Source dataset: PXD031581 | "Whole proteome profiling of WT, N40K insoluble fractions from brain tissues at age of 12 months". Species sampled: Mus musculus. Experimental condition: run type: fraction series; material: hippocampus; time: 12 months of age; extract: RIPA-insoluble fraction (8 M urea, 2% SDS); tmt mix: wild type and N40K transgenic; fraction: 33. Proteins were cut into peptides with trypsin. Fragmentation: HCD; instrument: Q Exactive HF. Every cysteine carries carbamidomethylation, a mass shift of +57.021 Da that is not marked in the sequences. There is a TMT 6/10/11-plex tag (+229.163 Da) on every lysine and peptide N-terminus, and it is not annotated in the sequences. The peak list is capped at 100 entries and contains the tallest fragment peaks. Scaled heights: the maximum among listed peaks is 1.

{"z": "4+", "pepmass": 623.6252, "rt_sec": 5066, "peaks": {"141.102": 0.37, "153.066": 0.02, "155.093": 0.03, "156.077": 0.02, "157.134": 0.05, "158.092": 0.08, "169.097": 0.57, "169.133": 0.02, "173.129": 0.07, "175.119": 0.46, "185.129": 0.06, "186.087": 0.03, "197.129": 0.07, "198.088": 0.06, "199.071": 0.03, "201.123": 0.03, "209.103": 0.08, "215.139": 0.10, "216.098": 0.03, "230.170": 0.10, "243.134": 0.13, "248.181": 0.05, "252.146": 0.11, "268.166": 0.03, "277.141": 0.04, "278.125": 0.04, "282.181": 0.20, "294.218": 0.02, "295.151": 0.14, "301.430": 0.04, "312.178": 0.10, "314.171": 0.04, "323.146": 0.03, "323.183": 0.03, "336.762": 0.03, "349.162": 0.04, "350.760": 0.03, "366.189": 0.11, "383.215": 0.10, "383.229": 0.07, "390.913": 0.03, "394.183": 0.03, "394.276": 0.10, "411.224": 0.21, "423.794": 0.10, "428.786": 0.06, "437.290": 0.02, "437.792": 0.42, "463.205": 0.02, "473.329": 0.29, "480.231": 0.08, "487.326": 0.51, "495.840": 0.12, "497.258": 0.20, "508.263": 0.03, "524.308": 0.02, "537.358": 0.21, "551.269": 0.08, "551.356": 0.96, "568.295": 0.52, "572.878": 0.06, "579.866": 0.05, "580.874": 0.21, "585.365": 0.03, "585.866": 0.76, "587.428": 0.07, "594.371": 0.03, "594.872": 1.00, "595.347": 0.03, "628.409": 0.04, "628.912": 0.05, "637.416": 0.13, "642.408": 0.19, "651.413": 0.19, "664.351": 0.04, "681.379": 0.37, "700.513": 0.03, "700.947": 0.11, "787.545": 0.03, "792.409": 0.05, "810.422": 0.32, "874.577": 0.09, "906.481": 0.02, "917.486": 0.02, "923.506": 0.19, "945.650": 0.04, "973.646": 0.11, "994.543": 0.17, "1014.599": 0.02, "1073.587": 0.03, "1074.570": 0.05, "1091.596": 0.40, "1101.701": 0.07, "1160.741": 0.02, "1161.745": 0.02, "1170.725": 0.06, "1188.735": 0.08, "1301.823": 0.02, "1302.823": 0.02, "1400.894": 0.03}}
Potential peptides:
  KISSVQSIVPALEIANAHR [very high]
Monoisotopic mass: 2490.4688 Da
Error: +1.2 ppm
Intensity explained: 84%
Cleavages seen: 18 of 18
Source protein: 60 kDa heat shock protein, mitochondrial (Hspd1, P63038)
Protein positions: 250-268
Taxon: Mus musculus
Peak assignments: int(PA-CO) 141.102, int(AL-CO) 157.134, y1-NH3 158.092, int(PA) 169.097, int(VP-CO) 169.133, int(IS-CO) 173.129, y1 175.119, int(AL) 185.129, int(AN) 186.087, int(VP) 197.129, int(QS-H2O) 198.088, int(IS) 201.123, int(AH) 209.103, int(LE-CO) 215.139, int(QS) 216.098, cleaved tag 230.170, int(LE) 243.134, int(VPA) 268.166, int(PAL) 282.181, b1++ 294.218, y2-NH3 295.151, y2 312.178, int(ALE) 314.171, int(NAH) 323.146, b2++ 350.760, y3-NH3 366.189, y3 383.215, int(ANAH) 394.183, b3++ 394.276, int(PALE) 411.224, b4-H2O++ 428.786, b4++ 437.792, y4-NH3 480.231, b5++ 487.326, y4 497.258, int(PALEI) 524.308, y5-NH3 551.269, b6++ 551.356, y5 568.295, b7-H2O++ 585.866, b1 587.428, b7++ 594.872, int(PALEIA) 595.347, b8-H2O++ 642.408, b8++ 651.413, y6-NH3 664.351, y6 681.379, b2 700.513, b9++ 700.947, b3 787.545, y7-H2O 792.409, y7 810.422, b4 874.577, y8-NH3 906.481, y8 923.506, a5 945.650, b5 973.646, y9 994.543, y10-H2O 1073.587, y10-NH3 1074.570, y10 1091.596, b6 1101.701, a7 1160.741, a7 iso1 1161.745, b7-H2O 1170.725, b7 1188.735, b8 1301.823, b8 iso1 1302.823, b9 1400.894